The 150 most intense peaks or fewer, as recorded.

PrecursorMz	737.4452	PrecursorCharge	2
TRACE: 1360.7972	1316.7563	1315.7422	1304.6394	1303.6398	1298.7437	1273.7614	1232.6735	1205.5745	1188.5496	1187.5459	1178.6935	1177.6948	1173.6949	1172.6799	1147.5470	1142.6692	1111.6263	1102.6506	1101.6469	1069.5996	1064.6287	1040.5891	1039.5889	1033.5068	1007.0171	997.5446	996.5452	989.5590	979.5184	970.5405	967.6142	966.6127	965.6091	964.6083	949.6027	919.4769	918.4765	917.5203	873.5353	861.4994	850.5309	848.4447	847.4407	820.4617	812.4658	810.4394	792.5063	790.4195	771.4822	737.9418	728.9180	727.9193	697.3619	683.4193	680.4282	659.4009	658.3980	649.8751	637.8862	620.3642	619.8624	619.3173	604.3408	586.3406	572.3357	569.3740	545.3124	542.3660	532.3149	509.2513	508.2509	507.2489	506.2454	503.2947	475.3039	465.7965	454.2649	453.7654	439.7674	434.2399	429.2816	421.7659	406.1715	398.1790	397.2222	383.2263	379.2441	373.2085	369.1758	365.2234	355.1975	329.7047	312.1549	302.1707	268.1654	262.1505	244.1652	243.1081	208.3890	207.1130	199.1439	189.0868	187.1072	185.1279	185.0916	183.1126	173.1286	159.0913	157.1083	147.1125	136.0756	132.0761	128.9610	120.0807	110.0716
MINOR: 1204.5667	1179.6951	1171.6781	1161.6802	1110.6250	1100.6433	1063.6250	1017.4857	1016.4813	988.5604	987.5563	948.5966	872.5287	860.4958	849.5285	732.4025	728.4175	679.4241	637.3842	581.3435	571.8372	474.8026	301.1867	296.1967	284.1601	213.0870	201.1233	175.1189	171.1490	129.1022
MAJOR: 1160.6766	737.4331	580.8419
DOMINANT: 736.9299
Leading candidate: ISIPDVGLHLKGPK (secure, 99%)
Bond coverage: 13 of 13
From protein: Neuroblast differentiation-associated protein AHNAK (AHNAK, Q09666)
Order taken from the database: none
Assigned peaks: 147.1125 y1; 244.1652 y2; 301.1867 y3; 429.2816 y4; 542.3660 y5; 679.4241 y6; 792.5063 y7; 849.5285 y8; 948.5966 y9; 474.8026 y9^2+; 1063.6250 y10; 532.3149 y10^2+; 1160.6766 y11; 580.8419 y11^2+; 1273.7614 y12; 637.3842 y12^2+; 1360.7972 y13; 201.1233 b2; 129.1022 y1-H2O; 284.1601 y3-NH3; 1142.6692 y11-H2O; 571.8372 y11-H2O^2+; 183.1126 b2-H2O; 296.1967 b3-H2O; 173.1286 a2; 185.0916 int. PD-CO; 213.0870 int. PD; 312.1549 int. PDV; 369.1758 int. PDVG; 379.2441 int. HLK; 619.3173 int. PDVGLH; 110.0716 imm H; 475.3039 y9^2+ iso1; 572.3357 y11-H2O^2+ iso1; 581.3435 y11^2+ iso1; 637.8862 y12^2+ iso1; 680.4282 y6 iso1; 850.5309 y8 iso1; 949.6027 y9 iso1; 1064.6287 y10 iso1; 1161.6802 y11 iso1

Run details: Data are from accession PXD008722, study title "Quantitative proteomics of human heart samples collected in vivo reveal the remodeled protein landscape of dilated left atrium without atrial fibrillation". Sample source (organism): Homo sapiens. Recorded for this sample: material: right atrium biopsy; clinical group: mitral valve regurgitation; fraction: 5. Proteins were cut into peptides with trypsin. Peptides were fragmented with HCD and the spectra were recorded on Q Exactive.